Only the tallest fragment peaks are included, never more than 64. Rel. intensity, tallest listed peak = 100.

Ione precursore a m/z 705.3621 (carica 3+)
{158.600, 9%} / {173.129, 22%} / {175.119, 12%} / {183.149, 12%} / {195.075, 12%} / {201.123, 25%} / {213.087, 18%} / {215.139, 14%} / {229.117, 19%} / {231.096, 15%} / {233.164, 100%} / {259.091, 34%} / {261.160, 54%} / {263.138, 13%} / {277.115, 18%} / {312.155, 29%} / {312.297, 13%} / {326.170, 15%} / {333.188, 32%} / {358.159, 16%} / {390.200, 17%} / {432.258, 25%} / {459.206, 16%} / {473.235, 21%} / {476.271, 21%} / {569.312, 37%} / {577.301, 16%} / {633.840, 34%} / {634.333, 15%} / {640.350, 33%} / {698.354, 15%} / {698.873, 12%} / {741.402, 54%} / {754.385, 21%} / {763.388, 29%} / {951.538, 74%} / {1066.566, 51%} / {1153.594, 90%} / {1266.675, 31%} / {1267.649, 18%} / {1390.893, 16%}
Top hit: LFETVEELSS[Formyl]PLTAHVTGR (85%)
Mods: formylation on S10 | Precursor mass error: -2.2 ppm | Share of listed intensity explained: 84% | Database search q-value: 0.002 | Protein's organism: Homo sapiens | Order not fixed by the main ion series: L1-F2, T4-E6, P11-L12, T17-G18
Explained peaks: 173.13 TV-CO internal | 175.12 y1 | 195.08 S[Formyl]P-H2O internal | 201.12 TV internal | 213.09 S[Formyl]P internal | 215.14 LT internal | 229.12 VE internal | 231.10 ET internal | 233.16 a2 | 259.09 EE internal | 261.16 b2 | 326.17 S[Formyl]PL internal | 333.19 y3 | 358.16 VEE internal | 390.20 b3 | 432.26 y4 | 459.21 ETVE internal | 473.24 b4-H2O | 476.27 y9++ | 569.31 y5 | 577.30 y11++ | 633.84 y12++ | 640.35 y6 | 698.35 y13++ | 741.40 y7 | 754.39 y14-NH3++ | 951.54 y9 | 1066.57 y10 | 1153.59 y11 | 1266.68 y12

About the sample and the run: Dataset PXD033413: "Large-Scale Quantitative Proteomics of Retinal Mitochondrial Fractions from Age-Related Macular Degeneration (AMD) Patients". Origin (species): Homo sapiens. Sample conditions: material: retinal pigment epithelium, organelle-enriched fraction; clinical group: early AMD (Minnesota Grading System stage 2). Digest: trypsin. Instrument = Orbitrap Fusion Lumos.